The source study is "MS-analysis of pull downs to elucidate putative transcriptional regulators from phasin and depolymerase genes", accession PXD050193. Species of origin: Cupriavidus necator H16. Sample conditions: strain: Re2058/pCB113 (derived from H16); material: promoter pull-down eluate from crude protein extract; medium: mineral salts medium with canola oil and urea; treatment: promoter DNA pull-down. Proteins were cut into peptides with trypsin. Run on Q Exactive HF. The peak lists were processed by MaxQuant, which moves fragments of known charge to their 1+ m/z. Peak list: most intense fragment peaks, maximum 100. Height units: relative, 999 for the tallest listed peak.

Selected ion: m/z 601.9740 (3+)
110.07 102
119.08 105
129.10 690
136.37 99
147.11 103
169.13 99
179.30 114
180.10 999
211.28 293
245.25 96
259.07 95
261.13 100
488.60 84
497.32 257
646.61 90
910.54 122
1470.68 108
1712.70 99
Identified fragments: 129.10: y1-H2O, 497.32: y4, 910.54: y8, 147.11: y1, 261.13: b2
Possible sequences:
* IM[Oxidation]TQM[Oxidation]QEGVEKPRPK | fairly high
Modifications: oxidation on M2 and oxidation on M5
Molecular formula: C75H130N22O25S2
Error: -1.0 ppm
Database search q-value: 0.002
Protein: Transcription termination/antitermination protein NusG (nusG, Q0K601)
Location: 123-137
Taxon: Cupriavidus necator
Measured neutral mass: 1802.900 Da